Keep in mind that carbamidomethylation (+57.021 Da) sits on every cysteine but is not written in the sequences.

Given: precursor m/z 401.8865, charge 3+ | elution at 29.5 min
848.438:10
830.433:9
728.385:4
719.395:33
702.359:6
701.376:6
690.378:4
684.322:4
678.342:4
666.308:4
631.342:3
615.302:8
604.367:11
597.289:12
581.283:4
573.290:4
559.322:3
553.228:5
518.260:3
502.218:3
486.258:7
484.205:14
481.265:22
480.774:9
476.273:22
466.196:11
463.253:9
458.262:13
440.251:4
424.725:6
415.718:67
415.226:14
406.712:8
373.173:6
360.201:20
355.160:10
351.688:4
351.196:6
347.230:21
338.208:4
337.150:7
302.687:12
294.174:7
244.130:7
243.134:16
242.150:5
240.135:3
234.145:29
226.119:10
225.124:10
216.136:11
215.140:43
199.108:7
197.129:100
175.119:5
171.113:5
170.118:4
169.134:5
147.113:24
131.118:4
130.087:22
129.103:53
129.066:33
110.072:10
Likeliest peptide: EILQ[+0.9840]DKELSK
Chance of being right: 99%
Other candidates: none found
Modifications: deamidation on Q4
Chemical formula: C52H90N12O20
Share of listed intensity explained: 59%
Bond coverage: 8 of 9
Source protein: DNA polymerase subunit gamma-2 (POLG2, Q9UHN1)
Position in protein: 155-164
Organism: Homo sapiens
Precursor neutral mass: 1202.638 Da
Explained peaks: 129.103 is y1-H2O+, 130.087 is y1-NH3+, 147.113 is y1+, 215.140 is a2+, 216.136 is y2-H2O+, 225.124 is b2-H2O+, 234.145 is y2+, 243.134 is b2+, 244.130 is int. DK, 294.174 is y5-NH3++, 302.687 is y5++, 338.208 is b3-H2O+, 347.230 is y3+, 351.196 is y6-H2O++, 351.688 is y6-NH3++, 360.201 is y6++, 373.173 is int. Q[+0.9840]DK, 415.718 is y7-H2O++, 424.725 is y7++, 458.262 is y4-H2O+, 476.273 is y4+, 481.265 is y8++, 486.258 is int. LQ[+0.9840]DK, 502.218 is int. Q[+0.9840]DKE, 604.367 is y5+, 719.395 is y6+, 728.385 is b6+, 830.433 is y7-H2O+, 848.438 is y7+

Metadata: Derived from Homo sapiens. The sample was digested using trypsin. Fragmentation | HCD.